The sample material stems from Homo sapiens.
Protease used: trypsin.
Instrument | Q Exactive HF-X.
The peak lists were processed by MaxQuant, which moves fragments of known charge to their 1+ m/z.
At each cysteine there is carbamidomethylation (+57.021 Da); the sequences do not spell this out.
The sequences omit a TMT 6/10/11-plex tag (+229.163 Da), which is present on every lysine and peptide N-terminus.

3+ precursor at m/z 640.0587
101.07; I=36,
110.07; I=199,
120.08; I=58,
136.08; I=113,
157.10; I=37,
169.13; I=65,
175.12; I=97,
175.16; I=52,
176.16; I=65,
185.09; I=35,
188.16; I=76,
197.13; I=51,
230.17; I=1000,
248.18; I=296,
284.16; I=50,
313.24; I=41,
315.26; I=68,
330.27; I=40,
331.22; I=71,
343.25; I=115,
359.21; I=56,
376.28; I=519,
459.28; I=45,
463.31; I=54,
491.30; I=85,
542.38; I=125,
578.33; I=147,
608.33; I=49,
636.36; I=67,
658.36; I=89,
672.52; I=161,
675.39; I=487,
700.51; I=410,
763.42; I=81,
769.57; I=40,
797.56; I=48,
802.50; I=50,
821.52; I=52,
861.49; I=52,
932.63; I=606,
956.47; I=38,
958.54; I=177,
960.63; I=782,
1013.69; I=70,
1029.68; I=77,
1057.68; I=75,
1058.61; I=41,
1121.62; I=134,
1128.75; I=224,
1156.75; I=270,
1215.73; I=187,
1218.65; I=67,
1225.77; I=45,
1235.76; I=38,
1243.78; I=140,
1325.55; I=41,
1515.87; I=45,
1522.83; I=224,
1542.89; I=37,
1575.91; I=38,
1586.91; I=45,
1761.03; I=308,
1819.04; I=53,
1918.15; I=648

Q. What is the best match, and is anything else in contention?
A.
- LKPYPVSPSDK 99%

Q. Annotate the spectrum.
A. 136.08 immonium Y | 157.10 internal-SP-28 | 169.13 internal-PV-28 | 185.09 internal-SP | 197.13 internal-PV | 230.17 intact tag | 284.16 internal-PVS | 315.26 a(1) | 343.25 b(1) | 376.28 y(1) | 491.30 y(2) | 578.33 y(3) | 658.36 y(4)-17 | 672.52 a(2) | 675.39 y(4) | 700.51 b(2) | 769.57 a(3) | 797.56 b(3) | 861.49 y(6) | 932.63 a(4) | 958.54 y(7) | 960.63 b(4) | 1029.68 a(5) | 1057.68 b(5) | 1128.75 a(6) | 1156.75 b(6) | 1218.65 y(9) | 1225.77 b(7)-18 | 1243.78 b(7) | 1542.89 b(10) | 1575.91 y(10) | 1918.15 parent

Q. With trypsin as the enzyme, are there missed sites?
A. Missed cleavages: none.

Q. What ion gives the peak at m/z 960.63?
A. The ion b(4) gives the peak at m/z 960.63; it corresponds to the first 4 residues (LKPY), charge 1+.

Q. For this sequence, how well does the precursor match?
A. Since the calculated m/z is 640.0587, the error works out to -0.1 ppm.